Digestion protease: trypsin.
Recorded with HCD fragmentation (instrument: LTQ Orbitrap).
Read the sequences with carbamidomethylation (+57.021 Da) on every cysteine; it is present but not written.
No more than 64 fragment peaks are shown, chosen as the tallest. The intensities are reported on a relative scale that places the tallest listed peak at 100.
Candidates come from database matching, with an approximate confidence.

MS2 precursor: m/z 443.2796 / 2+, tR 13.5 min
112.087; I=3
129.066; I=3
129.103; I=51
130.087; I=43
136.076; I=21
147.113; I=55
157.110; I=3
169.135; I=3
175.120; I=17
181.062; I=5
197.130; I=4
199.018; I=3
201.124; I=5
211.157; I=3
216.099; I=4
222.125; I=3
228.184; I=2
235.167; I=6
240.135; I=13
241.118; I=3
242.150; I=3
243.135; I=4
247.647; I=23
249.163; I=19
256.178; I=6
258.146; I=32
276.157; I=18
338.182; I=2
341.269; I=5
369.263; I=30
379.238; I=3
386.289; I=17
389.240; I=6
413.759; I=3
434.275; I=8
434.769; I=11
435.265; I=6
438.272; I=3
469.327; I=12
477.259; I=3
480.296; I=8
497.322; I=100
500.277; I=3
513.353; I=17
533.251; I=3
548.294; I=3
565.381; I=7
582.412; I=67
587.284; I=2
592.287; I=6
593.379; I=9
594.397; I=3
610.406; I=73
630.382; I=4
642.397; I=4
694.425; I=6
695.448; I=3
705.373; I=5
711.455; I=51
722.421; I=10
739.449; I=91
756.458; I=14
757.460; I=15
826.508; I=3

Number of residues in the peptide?
7 amino acid residues.

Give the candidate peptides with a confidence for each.
- RVLQLEK [0.98]

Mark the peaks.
{"112.087": "Imm-R-NH3", "129.103": "y_1-H2O", "130.087": "y_1-NH3", "147.113": "y_1", "228.184": "a_2", "242.150": "internal-LQ", "243.135": "internal-LE", "249.163": "b_4(2+)", "256.178": "b_2", "258.146": "y_2-H2O", "276.157": "y_2", "341.269": "a_3", "369.263": "b_3", "389.240": "y_3", "434.275": "precursor-H2O(2+)", "434.769": "precursor-NH3(2+)", "469.327": "a_4", "480.296": "b_4-NH3", "497.322": "b_4", "500.277": "y_4-NH3", "582.412": "a_5", "593.379": "b_5-NH3", "610.406": "b_5", "630.382": "y_5", "711.455": "a_6", "722.421": "b_6-NH3", "739.449": "b_6"}

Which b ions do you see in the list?
b2, b3, b4, b5 and b6.

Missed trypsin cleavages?
Cleavage was missed after R1, for a total of 1.